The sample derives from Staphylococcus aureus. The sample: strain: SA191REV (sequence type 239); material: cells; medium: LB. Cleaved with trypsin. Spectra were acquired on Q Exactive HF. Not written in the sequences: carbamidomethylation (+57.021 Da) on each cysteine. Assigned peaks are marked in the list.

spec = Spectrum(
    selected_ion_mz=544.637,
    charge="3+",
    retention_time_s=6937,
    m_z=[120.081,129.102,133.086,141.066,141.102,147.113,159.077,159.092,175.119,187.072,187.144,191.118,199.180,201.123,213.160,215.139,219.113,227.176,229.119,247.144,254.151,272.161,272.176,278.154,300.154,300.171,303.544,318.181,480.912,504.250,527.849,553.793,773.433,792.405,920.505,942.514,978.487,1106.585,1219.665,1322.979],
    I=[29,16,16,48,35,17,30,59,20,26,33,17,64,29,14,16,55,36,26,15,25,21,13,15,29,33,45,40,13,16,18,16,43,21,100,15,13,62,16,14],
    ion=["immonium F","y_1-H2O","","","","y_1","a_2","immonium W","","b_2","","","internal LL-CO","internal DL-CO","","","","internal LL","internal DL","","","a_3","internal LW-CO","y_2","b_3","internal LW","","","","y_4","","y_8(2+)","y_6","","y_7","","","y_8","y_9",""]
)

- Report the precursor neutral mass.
  In daltons, 1630.889, from (m/z − 1.00728) × 3.

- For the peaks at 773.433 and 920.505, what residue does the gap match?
  Gap: 147.072 | Match: phenylalanine (F) | Residue mass: 147.068

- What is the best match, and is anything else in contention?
  1) ADLLLWFLRPEMK (prob. 99%)

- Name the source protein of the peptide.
  Coproheme decarboxylase (chdC, Q99W24), residues 68 to 80.

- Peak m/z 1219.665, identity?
  The signal at m/z 1219.665 corresponds to y_9, namely the last 9 residues (LWFLRPEMK), charge 1+.

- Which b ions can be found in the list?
  b2 and b3.

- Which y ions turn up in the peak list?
  y1, y2, y4, y6, y7, y8 and y9.